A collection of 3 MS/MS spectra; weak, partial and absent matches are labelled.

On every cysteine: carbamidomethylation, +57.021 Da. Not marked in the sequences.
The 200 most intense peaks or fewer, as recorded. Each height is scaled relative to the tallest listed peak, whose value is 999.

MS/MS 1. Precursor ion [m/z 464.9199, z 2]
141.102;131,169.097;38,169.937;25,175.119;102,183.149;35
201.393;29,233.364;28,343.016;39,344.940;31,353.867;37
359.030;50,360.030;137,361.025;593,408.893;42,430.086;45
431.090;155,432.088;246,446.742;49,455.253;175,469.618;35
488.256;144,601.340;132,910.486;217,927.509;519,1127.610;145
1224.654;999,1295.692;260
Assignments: nothing assigned
Possible peptides: unidentified

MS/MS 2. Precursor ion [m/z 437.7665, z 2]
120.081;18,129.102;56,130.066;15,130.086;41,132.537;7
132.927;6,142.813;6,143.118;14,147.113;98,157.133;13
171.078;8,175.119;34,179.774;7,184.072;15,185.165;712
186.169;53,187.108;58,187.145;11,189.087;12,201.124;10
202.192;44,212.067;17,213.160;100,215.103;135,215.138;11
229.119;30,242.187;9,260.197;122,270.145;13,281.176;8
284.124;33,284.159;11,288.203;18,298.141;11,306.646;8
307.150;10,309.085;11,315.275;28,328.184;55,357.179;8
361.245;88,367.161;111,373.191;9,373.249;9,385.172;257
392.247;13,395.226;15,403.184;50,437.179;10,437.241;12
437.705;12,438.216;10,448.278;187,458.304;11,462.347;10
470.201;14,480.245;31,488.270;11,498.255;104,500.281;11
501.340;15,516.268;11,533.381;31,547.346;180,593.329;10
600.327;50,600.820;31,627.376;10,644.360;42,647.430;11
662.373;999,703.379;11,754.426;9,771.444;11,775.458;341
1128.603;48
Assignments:
| m/z | ion |
|---|---|
| 147.113 | y1 +K |
| 260.197 | y2 +I |
| 361.245 | y3 +T |
| 448.278 | y4 +S |
| 547.346 | y5 +V |
| 662.373 | y6 +D |
| 775.458 | y7 +I |
| 213.160 | b2 +VI |
| 328.184 | b3 +D |
| 129.102 | y1-H2O |
| 130.086 | y1-NH3 |
| 242.187 | y2-H2O |
| 644.360 | y6-H2O |
| 185.165 | a2 |
| 171.078 | int ST-H2O |
| 187.108 | int VS |
| 187.145 | int TI-CO |
| 189.087 | int ST |
| 201.124 | int ID-CO |
| 215.103 | int DV |
| 215.138 | int TI |
| 229.119 | int ID |
| 403.184 | int DVST |
| 186.169 | a2 isotope |
Possible peptides:
1) VIDVSTIK	confident, 99%

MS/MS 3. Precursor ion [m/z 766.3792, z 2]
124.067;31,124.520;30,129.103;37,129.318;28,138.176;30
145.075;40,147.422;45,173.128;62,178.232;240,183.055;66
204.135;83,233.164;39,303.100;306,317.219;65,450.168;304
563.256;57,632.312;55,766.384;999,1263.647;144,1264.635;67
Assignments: nothing assigned
Possible peptides: no confident match

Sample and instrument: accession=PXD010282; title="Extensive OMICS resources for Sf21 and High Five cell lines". Species listed for the study: Spodoptera frugiperda and Trichoplusia ni. The peptides result from digestion with trypsin. Fragment m/z values are singly charged equivalents where a charge could be assigned, and as recorded otherwise.